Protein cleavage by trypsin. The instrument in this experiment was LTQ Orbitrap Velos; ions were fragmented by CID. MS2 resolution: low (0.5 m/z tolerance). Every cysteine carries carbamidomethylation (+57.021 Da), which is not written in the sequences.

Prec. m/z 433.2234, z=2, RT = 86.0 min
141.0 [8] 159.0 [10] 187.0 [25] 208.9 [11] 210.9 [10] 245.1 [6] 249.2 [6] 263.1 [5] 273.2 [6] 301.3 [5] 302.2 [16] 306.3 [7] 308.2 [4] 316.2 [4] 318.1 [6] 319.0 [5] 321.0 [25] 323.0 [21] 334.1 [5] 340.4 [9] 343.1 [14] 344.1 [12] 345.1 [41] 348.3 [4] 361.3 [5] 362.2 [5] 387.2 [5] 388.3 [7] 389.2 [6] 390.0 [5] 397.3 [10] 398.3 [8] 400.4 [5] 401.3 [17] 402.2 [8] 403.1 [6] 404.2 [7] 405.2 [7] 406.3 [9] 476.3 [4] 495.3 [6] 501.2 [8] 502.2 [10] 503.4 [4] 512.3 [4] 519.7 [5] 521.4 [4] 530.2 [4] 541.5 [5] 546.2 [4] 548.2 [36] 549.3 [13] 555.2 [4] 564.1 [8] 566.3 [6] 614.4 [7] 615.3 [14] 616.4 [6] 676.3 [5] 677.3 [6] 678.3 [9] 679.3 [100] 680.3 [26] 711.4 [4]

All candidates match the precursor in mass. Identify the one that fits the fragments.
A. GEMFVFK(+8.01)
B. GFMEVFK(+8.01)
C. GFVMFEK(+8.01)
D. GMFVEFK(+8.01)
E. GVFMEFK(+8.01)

GEMFVFK(+8.01), labeled A. Counting the matched b and y ions gives 10 for A, 6 for B, 2 for C, 6 for D and 4 for E.

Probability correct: 99%
Assigned peaks: y2 at 302.2; y3 at 401.3; y4 at 548.2; y5 at 679.3; y5++ at 340.4; b2 at 187.0; b3 at 318.1; b5 at 564.1; b6 at 711.4; b5-H2O at 546.2; a2 at 159.0; y4 M+1 at 549.3; y5 M+1 at 680.3